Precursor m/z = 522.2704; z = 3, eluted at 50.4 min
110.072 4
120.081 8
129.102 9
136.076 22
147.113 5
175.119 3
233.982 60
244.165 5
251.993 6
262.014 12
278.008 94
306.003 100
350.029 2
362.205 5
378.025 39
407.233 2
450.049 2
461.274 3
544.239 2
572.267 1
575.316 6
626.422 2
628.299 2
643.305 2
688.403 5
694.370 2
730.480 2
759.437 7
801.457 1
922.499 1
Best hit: VDGSVNAYAINVSQK
Chance of being right: 0.90
Could also be: n/a
Molecular formula: C67H109N19O24; Precursor mass error: +0.1 ppm; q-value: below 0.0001; Source protein: U4/U6.U5 small nuclear ribonucleoprotein 27 kDa protein (Snrnp27, Q8K194); Residues: 120-134; Measured neutral mass: 1563.789 Da; Order not shown by the fragments: V1-N6, S13-Q14
Peaks accounted for:
129.102	y1-H2O
136.076	imm. Y
147.113	y1
362.205	y3
461.274	y4
572.267	b6
575.316	y5
643.305	b7
688.403	y6
759.437	y7
922.499	y8

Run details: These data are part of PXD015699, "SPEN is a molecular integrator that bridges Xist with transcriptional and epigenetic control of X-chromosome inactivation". The biological source of the sample is Mus musculus. Conditions of this sample: material: nuclear extract; extract: GFP-trap immunoprecipitate. Digestion protease: trypsin. MS2 spectra: HCD, acquired on Q Exactive HF-X.